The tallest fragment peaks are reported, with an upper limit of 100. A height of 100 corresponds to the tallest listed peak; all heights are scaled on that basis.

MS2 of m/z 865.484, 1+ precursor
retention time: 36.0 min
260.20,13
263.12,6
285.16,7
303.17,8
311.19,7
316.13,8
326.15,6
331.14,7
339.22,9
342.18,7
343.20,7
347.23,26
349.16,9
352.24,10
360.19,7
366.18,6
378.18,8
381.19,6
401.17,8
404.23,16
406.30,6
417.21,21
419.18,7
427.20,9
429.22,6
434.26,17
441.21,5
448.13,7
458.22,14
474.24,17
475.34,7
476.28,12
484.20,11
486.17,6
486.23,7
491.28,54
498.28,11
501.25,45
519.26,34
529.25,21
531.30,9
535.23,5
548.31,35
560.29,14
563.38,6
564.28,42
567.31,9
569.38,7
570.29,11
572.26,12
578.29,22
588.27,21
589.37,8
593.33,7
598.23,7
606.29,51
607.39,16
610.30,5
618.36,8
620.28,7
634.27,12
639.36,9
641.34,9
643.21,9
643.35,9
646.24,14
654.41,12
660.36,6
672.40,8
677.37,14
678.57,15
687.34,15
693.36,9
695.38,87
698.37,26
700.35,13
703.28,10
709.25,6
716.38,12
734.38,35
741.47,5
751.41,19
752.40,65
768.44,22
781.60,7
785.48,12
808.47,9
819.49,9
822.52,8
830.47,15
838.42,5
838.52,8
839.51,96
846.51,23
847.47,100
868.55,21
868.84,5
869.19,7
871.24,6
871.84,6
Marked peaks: 847.47 = parent-H2O | 695.38 = y7 | 491.28 = y5 | 606.29 = b7 | 501.25 = b6-H2O | 734.38 = b8 | 548.31 = y6 | 519.26 = b6 | 347.23 = y3 | 578.29 = a7 | 588.27 = b7-H2O | 434.26 = y4 | 677.37 = y7-H2O | 260.20 = y2 | 716.38 = b8-H2O | 349.16 = internal FGGS | 808.47 = y8 | 303.17 = internal SSK | 285.16 = internal SSK-H2O | 360.19 = internal GSSK
Proposed sequence: GLFGGSSKI
Conf.: 99%
Modified residues: none; Molecular formula: C39H64N10O12; Calculated mass: 864.4705 Da; Backbone bonds with an ion: 8 of 8; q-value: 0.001; Protein match: Alpha-soluble NSF attachment protein (NAPA, P54920); Residues: 30-38

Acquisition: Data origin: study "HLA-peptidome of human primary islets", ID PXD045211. Material from Homo sapiens was analysed. Sample details: material: pancreatic islets; clinical group: non-diabetic donor; treatment: none (untreated); extract: HLA class I-bound peptides (W6/32 immunoprecipitation). Data were acquired on peptides that had not been treated with a protease. The mass spectrometer used for acquisition was timsTOF SCP.